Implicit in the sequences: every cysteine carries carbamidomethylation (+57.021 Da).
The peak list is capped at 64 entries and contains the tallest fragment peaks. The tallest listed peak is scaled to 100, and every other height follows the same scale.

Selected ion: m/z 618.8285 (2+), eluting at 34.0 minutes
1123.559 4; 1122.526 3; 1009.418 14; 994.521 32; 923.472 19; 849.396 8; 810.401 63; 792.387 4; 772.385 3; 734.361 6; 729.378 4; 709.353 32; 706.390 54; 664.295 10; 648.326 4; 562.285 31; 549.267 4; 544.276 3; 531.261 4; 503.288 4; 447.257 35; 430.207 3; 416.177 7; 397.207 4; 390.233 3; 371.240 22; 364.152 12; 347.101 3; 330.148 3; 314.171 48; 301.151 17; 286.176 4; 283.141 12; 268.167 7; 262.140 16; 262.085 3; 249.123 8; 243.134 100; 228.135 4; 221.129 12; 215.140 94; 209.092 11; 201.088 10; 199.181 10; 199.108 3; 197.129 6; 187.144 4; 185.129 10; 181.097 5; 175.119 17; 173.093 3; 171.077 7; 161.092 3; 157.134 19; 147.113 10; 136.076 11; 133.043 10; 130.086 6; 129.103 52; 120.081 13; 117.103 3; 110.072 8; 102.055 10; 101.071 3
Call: IEAITFDGKDK
Match confidence: 99%
PTMs: none; Calculated monoisotopic mass: 1235.6398 Da; Share of listed intensity explained: 69%
Matched peaks:
| m/z | ion |
|---|---|
| 243.134 | b2+ |
| 215.140 | a2+ |
| 810.401 | y7+ |
| 129.103 | y1-H2O+ |
| 314.171 | b3+ |
| 447.257 | y4+ |
| 709.353 | y6+ |
| 994.521 | y9+ |
| 562.285 | y5+ |
| 157.134 | int AI-CO |
| 301.151 | int DGK |
| 262.140 | y2+ |
| 120.081 | immonium F |
| 221.129 | int TF-CO |
| 364.152 | int TFD |
| 185.129 | int AI |
| 147.113 | y1+ |
| 201.088 | int EA |
| 102.055 | immonium E |
| 249.123 | int TF |
| 416.177 | int DGKD |
| 130.086 | y1-NH3+ |
| 792.387 | y7-H2O+ |
| 1123.559 | y10+ |
| 286.176 | a3+ |
| 173.093 | int EA-CO |
| 390.233 | y3+ |
| 772.385 | b7-H2O+ |
| 544.276 | y5-H2O+ |

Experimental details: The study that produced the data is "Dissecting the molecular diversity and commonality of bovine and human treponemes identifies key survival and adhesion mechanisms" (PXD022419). Conditions of this sample: material: cell pellet. For digestion, trypsin was used. Analysis was carried out on Q Exactive.